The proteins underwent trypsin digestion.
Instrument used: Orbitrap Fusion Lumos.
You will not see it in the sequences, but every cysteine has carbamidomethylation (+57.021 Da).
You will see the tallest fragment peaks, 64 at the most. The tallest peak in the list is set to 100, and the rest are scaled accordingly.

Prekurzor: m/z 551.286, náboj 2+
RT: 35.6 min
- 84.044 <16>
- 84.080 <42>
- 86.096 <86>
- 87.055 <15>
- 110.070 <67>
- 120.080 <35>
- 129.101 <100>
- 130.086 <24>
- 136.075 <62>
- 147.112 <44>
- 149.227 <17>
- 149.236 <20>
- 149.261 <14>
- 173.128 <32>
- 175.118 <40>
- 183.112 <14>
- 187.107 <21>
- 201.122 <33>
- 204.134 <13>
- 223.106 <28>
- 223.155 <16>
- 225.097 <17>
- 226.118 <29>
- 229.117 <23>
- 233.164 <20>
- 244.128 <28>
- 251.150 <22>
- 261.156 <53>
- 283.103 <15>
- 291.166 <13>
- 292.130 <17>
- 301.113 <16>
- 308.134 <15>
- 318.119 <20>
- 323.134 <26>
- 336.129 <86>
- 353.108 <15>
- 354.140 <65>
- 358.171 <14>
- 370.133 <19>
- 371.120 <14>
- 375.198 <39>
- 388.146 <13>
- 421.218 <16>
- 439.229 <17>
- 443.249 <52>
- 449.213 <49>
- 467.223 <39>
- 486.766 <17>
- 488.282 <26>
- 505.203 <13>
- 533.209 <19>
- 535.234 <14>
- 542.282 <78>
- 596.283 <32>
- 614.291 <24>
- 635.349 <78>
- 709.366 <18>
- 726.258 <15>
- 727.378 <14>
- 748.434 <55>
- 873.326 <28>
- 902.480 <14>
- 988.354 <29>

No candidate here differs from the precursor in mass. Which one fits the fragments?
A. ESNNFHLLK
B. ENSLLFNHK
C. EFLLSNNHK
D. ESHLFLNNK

D
Matched b and y ions stand at 3 for A, 2 for B, 2 for C and 12 for D.

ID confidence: 99%
Fragment matches: {"147.112": "y1 +K", "261.156": "y2 +N", "375.198": "y3 +N", "488.282": "y4 +L", "635.349": "y5 +F", "748.434": "y6 +L", "443.249": "y7²⁺ +H", "486.766": "y8²⁺ +S", "354.140": "b3 +ESH", "467.223": "b4 +L", "614.291": "b5 +F", "727.378": "b6 +L", "129.101": "y1-H2O", "130.086": "y1-NH3", "244.128": "y2-NH3", "358.171": "y3-NH3", "336.129": "b3-H2O", "449.213": "b4-H2O", "596.283": "b5-H2O", "709.366": "b6-H2O", "439.229": "a4", "542.282": "p-H2O²⁺", "223.155": "int(HL-CO)", "225.097": "int(SH)", "251.150": "int(HL)", "84.044": "immonium E-H2O", "84.080": "immonium K-NH3", "86.096": "immonium L/I", "87.055": "immonium N", "110.070": "immonium H", "120.080": "immonium F"}